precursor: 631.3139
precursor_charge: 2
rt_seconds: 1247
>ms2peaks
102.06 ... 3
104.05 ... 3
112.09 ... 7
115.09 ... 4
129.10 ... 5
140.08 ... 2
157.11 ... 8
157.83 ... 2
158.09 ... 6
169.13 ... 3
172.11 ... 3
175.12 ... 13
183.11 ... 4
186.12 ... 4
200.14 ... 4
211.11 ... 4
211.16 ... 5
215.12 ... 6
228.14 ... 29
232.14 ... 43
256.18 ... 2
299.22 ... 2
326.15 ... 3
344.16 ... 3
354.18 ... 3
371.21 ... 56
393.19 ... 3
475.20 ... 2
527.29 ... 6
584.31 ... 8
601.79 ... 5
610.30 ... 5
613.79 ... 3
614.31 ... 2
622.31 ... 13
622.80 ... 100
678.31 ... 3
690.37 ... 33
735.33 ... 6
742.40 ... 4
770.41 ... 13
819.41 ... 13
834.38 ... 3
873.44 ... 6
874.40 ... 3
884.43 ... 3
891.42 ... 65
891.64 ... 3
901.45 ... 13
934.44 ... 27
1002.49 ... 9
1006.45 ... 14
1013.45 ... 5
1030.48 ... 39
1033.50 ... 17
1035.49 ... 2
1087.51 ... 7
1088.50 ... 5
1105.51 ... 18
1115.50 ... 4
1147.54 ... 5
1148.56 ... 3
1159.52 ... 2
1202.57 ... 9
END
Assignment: RVDGVGWMEGR [0.99]
Mods: none | Precursor error: +7.8 ppm | Explained intensity: 69% | Bonds covered: 9 of 10 | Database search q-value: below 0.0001 | Neutral mass: 1260.613 Da | Stretches of unproven order: G4-V5
Peak labels:
imm E 102.06
imm M 104.05
imm R-NH3 112.09
y1-H2O 157.11
y1-NH3 158.09
y1 175.12
y2-NH3 215.12
y2 232.14
b2 256.18
y3-NH3 344.16
b3-NH3 354.18
b3 371.21
y4-NH3 475.20
b5 527.29
b6 584.31
parent-H2O^2+ 622.31
parent-NH3^2+ 622.80
y5 678.31
y6 735.33
b7 770.41
a8 873.44
y8-NH3 874.40
y8 891.42
b8 901.45
a9 1002.49
y9 1006.45
b9-NH3 1013.45
b9 1030.48
b10 1087.51
y10-NH3 1088.50
y10 1105.51
Likely co-fragmented peptide: INVDEPTVSMR, 2+, precursor 630.82. Ions: b2 228.14, y3 393.19, y6 690.37, y7 819.41, y8 934.44, y9 1033.50, y10 1147.54

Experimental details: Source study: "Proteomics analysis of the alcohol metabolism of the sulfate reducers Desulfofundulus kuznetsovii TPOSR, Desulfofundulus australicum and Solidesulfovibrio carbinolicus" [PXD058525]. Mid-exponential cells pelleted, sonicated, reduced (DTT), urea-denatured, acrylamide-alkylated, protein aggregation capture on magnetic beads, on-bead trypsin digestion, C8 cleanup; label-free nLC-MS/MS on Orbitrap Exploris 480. The digesting enzyme was trypsin. Instrument = Orbitrap Exploris 480; fragmentation = HCD.